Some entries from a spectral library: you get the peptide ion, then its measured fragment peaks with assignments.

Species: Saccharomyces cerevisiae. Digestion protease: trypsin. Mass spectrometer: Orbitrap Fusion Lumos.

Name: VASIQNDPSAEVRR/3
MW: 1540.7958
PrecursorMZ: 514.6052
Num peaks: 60
143.118 209 a2
155.118 22
159.077 14 int(AS)
171.113 182 b2
173.128 150 int(SI-CO)
175.119 66 y1
201.123 34 int(SI)
215.648 13 y3^2+
226.082 13
240.134 73 b3-H2O
242.150 21 int(IQ)
243.109 15 int(QN)
254.150 23
258.145 84 b3
325.223 34
329.181 23 int(SIQ)
340.125 16
341.108 15
343.233 18
353.218 21 b4-H2O
358.136 52 int(QND)
385.195 25
391.198 11
398.725 21 y7-H2O^2+
399.217 29 y7-NH3^2+
407.730 999 y7^2+
428.893 13 y11^3+
430.288 34 y3
451.901 10
465.243 42 y8^2+
471.218 13 int(IQND)
475.578 11
508.604 12 prec-H2O^3+
522.265 211 y9^2+
558.252 35
568.776 18
569.276 20
577.289 81 y10-H2O^2+
577.783 190 y10-NH3^2+
579.329 11
586.294 499 y10^2+
591.779 15
613.339 11
629.289 27
630.364 11 y5
640.342 32 int(PSAEVR)
642.837 170 y11^2+
658.353 22
677.346 27 y12-H2O^2+
677.842 60 y12-NH3^2+
686.352 789 y12^2+
691.346 25
700.373 12 y6-NH3
712.866 49 y13-H2O^2+
713.365 50 y13-H2O^2+ M+1
721.871 382 y13^2+
797.428 64 y7-NH3
814.453 186 y7
912.458 11
1026.495 19 y9-NH3
Certainty: 0.99